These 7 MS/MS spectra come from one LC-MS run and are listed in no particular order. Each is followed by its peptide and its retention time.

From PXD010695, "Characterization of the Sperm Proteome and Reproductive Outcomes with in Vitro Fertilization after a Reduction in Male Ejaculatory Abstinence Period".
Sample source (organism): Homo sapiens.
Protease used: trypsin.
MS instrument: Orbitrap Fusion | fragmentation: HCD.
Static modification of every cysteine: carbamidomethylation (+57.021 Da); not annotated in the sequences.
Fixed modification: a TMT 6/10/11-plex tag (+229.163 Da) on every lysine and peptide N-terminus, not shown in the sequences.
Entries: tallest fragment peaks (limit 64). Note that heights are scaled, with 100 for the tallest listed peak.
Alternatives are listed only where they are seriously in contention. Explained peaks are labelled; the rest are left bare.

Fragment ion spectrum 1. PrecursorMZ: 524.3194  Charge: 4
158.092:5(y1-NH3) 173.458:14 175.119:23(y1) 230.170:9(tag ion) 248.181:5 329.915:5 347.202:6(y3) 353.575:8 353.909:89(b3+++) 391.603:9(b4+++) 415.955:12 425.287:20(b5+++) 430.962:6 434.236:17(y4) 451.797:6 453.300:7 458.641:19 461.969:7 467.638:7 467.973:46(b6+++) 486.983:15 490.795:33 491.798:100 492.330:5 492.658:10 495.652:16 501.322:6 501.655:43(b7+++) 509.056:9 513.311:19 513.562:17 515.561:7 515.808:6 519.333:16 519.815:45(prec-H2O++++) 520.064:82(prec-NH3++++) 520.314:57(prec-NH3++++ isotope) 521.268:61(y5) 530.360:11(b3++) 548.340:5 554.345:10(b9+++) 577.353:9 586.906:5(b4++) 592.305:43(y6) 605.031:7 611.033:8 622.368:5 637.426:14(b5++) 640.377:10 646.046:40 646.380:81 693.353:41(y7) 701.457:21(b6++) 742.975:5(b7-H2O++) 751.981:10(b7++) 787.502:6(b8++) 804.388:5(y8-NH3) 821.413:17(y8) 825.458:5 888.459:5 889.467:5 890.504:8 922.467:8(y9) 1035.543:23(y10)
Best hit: KKDLTQTASSTAR
Match confidence: near certain
Recorded at 13.3 min

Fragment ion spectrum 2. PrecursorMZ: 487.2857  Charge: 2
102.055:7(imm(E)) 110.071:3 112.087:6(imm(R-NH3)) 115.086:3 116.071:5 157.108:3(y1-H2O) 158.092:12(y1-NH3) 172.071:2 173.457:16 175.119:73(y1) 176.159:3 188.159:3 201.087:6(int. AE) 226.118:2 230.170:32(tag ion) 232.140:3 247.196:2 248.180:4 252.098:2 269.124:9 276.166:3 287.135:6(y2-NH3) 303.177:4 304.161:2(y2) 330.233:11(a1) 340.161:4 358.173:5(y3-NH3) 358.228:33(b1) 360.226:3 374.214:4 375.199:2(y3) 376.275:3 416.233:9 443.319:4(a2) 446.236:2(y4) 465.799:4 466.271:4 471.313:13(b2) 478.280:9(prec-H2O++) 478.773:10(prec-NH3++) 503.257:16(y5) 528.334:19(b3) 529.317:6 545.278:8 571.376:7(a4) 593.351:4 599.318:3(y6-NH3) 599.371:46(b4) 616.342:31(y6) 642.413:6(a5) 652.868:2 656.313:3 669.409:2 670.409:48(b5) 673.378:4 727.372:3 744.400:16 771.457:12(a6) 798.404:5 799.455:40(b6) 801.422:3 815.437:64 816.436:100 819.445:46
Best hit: QLGAAER
Match confidence: near certain
Recorded at 11.7 min

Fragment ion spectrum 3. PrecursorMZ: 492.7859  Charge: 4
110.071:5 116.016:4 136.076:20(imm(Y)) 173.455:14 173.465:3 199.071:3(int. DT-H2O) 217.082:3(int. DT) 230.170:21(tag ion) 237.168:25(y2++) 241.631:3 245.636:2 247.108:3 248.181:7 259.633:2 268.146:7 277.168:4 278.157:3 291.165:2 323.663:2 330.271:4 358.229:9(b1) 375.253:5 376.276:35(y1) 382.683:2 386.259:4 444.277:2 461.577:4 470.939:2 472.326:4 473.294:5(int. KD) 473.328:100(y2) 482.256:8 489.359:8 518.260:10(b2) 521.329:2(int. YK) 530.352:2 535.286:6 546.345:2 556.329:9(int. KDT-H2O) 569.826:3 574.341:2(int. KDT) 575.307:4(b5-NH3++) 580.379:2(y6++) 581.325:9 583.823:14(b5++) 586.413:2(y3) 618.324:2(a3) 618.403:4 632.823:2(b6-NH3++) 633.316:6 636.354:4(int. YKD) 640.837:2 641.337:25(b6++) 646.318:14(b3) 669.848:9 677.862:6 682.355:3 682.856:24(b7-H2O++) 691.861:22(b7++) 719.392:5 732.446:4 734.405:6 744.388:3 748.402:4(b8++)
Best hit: QCQYKDTLPK
Match confidence: near certain
Recorded at 18.3 min

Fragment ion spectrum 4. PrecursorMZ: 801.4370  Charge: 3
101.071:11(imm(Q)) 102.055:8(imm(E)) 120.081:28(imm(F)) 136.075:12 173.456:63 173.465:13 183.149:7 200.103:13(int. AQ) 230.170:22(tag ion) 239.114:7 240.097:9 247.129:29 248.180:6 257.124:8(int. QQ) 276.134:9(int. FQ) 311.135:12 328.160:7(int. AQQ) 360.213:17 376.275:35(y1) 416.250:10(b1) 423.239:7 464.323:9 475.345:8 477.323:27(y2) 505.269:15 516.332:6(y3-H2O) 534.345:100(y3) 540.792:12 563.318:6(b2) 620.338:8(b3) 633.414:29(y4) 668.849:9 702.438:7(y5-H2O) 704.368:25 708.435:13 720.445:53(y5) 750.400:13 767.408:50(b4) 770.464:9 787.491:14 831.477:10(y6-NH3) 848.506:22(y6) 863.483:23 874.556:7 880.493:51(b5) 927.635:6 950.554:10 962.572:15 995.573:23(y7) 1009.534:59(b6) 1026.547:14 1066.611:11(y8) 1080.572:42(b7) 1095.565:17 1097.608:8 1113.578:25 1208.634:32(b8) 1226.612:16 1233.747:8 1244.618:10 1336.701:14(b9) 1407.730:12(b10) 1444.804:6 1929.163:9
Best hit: WFGFLEAQQAFQSVGTK
Match confidence: near certain
Recorded at 36.2 min

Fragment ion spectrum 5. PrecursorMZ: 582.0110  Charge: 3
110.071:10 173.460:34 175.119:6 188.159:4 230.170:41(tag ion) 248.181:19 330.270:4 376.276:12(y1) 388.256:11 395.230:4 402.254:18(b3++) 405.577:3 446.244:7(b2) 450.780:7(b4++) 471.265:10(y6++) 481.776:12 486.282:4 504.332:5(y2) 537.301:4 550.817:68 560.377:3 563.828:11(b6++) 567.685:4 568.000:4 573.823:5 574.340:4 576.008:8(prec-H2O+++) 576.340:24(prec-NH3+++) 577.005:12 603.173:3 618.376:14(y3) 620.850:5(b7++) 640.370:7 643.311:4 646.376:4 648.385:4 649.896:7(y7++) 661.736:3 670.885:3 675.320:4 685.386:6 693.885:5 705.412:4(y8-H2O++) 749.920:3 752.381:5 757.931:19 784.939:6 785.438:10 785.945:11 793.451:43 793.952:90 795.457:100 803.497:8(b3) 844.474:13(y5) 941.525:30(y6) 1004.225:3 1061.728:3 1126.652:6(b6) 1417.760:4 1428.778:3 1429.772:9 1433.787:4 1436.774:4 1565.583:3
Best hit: SEKPPENQK
Match confidence: near certain
Recorded at 11.5 min

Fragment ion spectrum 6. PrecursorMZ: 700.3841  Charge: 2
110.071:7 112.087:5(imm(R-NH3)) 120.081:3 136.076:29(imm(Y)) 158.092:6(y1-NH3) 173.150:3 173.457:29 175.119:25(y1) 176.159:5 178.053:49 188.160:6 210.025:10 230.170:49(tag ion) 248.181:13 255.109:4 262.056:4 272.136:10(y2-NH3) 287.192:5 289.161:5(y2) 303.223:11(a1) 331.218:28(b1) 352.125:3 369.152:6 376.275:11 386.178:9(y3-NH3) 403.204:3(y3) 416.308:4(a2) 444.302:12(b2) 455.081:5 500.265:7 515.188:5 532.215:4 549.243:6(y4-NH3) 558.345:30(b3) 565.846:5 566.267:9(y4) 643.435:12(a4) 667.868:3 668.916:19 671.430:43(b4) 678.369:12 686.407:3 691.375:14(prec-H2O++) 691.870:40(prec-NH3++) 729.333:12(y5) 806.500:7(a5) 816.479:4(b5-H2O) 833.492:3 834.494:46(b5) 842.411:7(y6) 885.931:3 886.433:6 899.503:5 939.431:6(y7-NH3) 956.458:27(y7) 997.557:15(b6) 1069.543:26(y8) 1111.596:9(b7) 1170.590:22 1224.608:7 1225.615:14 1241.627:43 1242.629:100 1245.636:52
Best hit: TINLYYNNR
Match confidence: near certain
Recorded at 22.2 min

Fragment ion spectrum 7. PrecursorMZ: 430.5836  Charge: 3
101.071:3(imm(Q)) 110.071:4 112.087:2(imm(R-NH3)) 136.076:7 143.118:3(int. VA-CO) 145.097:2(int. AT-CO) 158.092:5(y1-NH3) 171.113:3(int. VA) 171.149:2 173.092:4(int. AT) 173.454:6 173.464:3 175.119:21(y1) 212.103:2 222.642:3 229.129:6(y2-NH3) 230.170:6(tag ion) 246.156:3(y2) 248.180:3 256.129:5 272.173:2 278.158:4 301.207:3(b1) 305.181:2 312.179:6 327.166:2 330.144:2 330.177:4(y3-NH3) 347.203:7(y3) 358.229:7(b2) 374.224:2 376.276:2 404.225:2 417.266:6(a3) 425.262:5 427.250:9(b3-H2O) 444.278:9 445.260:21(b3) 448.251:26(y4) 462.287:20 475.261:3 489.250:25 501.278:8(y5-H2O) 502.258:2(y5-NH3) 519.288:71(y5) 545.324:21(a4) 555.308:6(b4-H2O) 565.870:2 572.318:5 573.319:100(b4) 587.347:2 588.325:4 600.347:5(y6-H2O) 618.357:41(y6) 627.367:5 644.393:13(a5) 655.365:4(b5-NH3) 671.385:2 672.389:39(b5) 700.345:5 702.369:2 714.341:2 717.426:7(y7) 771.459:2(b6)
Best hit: AGSQVVATTAR
Match confidence: near certain
Recorded at 12.5 min